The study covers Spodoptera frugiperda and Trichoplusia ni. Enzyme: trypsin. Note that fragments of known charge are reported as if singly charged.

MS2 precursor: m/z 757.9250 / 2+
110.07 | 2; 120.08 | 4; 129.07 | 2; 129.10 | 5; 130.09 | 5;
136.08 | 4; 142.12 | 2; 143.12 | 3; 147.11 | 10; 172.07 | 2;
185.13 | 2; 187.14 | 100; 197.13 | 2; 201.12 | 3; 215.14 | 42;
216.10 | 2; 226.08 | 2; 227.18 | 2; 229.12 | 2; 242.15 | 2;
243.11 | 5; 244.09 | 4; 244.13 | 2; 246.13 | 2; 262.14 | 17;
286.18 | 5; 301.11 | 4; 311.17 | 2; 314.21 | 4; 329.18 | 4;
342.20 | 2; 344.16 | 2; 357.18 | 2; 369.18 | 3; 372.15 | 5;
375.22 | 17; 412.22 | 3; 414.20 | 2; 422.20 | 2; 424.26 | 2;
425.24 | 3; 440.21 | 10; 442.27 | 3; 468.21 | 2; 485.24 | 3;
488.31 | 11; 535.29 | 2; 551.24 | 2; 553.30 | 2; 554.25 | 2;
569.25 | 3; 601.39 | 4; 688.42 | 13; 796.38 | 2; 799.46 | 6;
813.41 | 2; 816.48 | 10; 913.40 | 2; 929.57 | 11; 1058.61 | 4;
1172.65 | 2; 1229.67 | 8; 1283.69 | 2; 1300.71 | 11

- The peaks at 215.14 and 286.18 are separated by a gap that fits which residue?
  The separation is 71.04, consistent with alanine (A) at residue mass 71.04.

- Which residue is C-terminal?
  That is lysine (K).

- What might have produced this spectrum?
  * TLAGNELQSLILDK (prob. 0.99)

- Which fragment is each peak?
  129.07  internal-AG
129.10  y1-H2O
130.09  y1-NH3
147.11  y1
172.07  internal-GN
185.13  internal-LA
187.14  a2
197.13  b2-H2O
201.12  internal-SL
215.14  b2
216.10  internal-QS
226.08  internal-NE-H2O
227.18  internal-LI
229.12  internal-LD
242.15  internal-LQ
243.11  internal-AGN
244.09  internal-NE
244.13  y2-H2O
262.14  y2
286.18  b3
301.11  internal-GNE
311.17  internal-LQS-H2O
314.21  internal-SLI
329.18  internal-LQS
357.18  internal-NEL
372.15  internal-AGNE
375.22  y3
414.20  internal-GNEL
440.21  b5-NH3
442.27  internal-LQSL
485.24  internal-NELQ
488.31  y4
569.25  b6-NH3
601.39  y5
688.42  y6
799.46  y7-NH3
816.48  y7
929.57  y8
1058.61  y9
1172.65  y10
1229.67  y11
1283.69  y12-NH3
1300.71  y12

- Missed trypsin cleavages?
  It has none.

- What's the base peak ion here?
  Ion: a2. m/z: 187.14. Corresponds to the first 2 residues (TL), charge 1+, minus CO.